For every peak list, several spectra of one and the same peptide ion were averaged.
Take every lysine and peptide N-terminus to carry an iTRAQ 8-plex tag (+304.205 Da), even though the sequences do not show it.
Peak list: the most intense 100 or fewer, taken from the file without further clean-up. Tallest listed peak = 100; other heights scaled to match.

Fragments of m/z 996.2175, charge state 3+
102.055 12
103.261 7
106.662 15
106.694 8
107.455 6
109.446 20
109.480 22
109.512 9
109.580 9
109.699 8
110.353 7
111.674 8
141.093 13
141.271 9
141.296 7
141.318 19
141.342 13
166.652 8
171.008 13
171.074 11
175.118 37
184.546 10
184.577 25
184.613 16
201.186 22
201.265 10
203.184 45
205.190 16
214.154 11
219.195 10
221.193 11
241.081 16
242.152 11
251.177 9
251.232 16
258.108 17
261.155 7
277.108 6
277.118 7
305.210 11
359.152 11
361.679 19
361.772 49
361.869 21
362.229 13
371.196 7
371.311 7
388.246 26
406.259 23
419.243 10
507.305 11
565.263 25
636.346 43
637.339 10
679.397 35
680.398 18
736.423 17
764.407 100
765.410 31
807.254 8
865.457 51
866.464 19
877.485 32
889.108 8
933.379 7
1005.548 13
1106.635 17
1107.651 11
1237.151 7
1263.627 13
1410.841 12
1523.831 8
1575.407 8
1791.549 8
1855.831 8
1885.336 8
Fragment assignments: 175.12 = y1 +R, 419.24 = y3 +ML, 679.40 = y5 +LF, 865.46 = y7 +GE, 1410.84 = y9 +LK, 406.26 = b1 +T, 507.31 = b2 +T, 636.35 = b3 +E, 764.41 = b4 +Q, 877.49 = b5 +L, 1005.55 = b6 +Q, 1263.63 = b8 +EE, 359.15 = int. TEQ, 371.20 = int. EQL, 102.06 = immonium E, 305.21 = tag ion, 680.40 = y5 isotope, 765.41 = b4 isotope, 866.46 = y7 isotope
Match: TTEQLQEEVVDLKGELFMLR
Confidence in the match: very strong
Next best: nothing close
Mods: only the fixed ones
Formula: C118[13C]14H220N32[15N]2O41S
Monoisotopic mass: 2985.6306 Da
Intensity explained: 39%
Cleavages seen: 12 of 19
Stretches of unproven order: V9-D11, L12-K13, G14-E15, L16-F17, M18-L19

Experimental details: Derived from Arabidopsis thaliana. Method used for fragmentation: HCD.